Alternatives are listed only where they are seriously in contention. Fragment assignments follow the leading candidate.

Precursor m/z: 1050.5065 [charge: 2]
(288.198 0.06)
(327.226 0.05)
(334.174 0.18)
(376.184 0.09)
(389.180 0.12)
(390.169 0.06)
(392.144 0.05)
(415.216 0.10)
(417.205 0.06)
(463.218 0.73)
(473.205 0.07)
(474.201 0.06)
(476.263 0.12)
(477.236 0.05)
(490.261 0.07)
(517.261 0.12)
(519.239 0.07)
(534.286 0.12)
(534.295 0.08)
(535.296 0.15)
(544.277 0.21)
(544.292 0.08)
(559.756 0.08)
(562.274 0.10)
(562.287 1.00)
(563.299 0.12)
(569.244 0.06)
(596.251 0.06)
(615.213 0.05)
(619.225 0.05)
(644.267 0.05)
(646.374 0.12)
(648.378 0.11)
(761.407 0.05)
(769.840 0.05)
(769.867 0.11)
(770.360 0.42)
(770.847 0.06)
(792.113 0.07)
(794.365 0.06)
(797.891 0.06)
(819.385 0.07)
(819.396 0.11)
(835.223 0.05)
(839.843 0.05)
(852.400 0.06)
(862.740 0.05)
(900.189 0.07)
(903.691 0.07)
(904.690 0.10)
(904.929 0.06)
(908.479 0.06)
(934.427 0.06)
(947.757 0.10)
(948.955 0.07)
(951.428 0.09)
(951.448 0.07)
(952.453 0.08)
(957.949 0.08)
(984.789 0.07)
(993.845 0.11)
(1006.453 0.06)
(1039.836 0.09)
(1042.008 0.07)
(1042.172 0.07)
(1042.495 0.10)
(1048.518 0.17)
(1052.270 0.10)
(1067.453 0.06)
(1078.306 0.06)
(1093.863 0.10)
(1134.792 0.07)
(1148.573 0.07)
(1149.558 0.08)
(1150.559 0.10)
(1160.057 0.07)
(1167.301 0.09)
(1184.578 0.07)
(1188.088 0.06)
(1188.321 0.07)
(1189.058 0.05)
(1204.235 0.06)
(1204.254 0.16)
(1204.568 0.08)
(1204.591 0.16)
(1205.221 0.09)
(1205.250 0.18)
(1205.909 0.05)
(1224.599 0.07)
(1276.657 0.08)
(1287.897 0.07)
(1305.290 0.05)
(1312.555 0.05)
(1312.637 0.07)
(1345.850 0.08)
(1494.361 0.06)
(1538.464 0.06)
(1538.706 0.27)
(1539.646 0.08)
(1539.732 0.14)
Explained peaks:
288.198  y2 +LR
476.263  y4 +GM
646.374  y6 +GL
761.407  y7 +D
1048.518  y10 +ADT
1149.558  y11 +T
1312.637  y12 +Y
1538.706  y14 +PE
769.867  y14^2
819.396  y15^2 +V
334.174  b3 +VSF
463.218  b4 +E
562.287  b5 +V
951.448  b8 +PEY
948.955  y17-17^2
544.277  b5-18
770.360  b7-18
534.295  a5
1042.008  precursor-17^2
390.169  PEY internal
952.453  b8 M+1
1150.559  y11 M+1
Leading candidate: VSFEVPEYTADTDGLGMLR, probability 99%
PTMs: none
Chemical formula: C92H142N22O32S
Share of listed intensity explained: 41%
Backbone bonds with an ion: 10 of 18
Source protein: GDP-mannose 4,6-dehydratase (gmd, A0ABY6HZN3)
Position in protein: 97-115
Measured neutral mass: 2098.998 Da
Stretches of unproven order: V1-F3, P6-E7, A10-T12, G14-L15, G16-M17, L18-R19

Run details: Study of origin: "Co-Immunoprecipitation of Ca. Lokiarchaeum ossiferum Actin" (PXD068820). Species sampled: Candidatus Lokiarchaeum ossiferum. Protease: trypsin. The instrument in this experiment was timsTOF HT.